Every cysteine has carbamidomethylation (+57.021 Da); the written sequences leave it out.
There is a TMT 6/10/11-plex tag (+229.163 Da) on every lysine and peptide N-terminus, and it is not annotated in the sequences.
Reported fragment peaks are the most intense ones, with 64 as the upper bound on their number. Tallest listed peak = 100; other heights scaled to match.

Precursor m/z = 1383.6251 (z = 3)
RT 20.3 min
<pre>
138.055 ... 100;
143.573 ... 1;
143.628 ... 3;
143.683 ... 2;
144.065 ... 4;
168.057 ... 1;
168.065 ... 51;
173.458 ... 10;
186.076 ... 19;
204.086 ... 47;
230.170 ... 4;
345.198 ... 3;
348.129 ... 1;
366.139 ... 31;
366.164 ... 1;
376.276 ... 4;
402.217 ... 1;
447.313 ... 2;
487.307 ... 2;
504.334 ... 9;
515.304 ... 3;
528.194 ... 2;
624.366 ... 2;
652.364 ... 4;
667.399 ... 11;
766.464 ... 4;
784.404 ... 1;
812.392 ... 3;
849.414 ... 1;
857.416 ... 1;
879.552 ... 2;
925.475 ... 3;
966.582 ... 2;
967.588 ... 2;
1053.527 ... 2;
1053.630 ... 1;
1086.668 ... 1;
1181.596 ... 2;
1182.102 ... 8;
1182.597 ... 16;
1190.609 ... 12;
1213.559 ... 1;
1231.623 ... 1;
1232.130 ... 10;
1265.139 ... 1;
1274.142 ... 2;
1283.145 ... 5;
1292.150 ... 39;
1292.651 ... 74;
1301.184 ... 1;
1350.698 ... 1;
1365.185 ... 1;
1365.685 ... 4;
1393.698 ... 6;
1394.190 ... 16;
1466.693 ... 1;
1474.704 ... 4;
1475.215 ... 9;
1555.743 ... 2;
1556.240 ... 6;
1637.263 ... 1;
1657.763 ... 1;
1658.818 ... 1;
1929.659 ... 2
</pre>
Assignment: DGIHCLQCN(HexNAc4Hex5Fuc1)SSLVYGAK (fairly high, 90%)
Mods: an N-glycan of composition HexNAc4Hex5Fuc1 on N9
Chemical formula: C164[13C]8H280N30[15N]2O80S2
Theoretical neutral mass: 4147.8476 Da
Mass error: +1.4 ppm
Matched intensity: 86%
Protein: Zona pellucida-binding protein 1 (ZPBP, Q9BS86)
Precursor neutral mass: 4147.853 Da
Order taken from the database: N9-S10
Ion assignments:
138.06 → HexNAc fragment
144.07 → HexNAc fragment
168.07 → HexNAc-2H2O
186.08 → HexNAc-H2O
204.09 → HexNAc
230.17 → cleaved tag
345.20 → b1
366.14 → HexHexNAc
376.28 → y1
402.22 → b2
447.31 → y2
487.31 → a3
504.33 → y3
515.30 → b3
528.19 → Hex2HexNAc
624.37 → a4
652.36 → b4
667.40 → y4
766.46 → y5
812.39 → b5
857.42 → b13++
879.55 → y6
925.48 → b6
966.58 → y7
967.59 → y7 isotope
1053.53 → b7
1190.61 → Y0++
1213.56 → b8
1292.15 → Y1++
1292.65 → Y1++ isotope
1365.19 → Y1+Fuc++
1365.69 → Y1+Fuc++ isotope
1393.70 → Y2++
1394.19 → Y2++ isotope
1474.70 → Y3++
1475.22 → Y3++ isotope
1555.74 → Y4++
1556.24 → Y4++ isotope

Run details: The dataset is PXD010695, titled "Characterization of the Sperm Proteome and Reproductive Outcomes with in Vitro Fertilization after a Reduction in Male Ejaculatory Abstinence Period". The sample was obtained from Homo sapiens. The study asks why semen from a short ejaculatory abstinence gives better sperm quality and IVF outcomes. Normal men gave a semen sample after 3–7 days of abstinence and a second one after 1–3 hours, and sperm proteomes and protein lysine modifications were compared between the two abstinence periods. The sample: material: sperm from semen; clinical group: normal. Peptides were produced with trypsin as the protease. The measurements used Orbitrap Fusion as the mass spectrometer and HCD for fragmentation.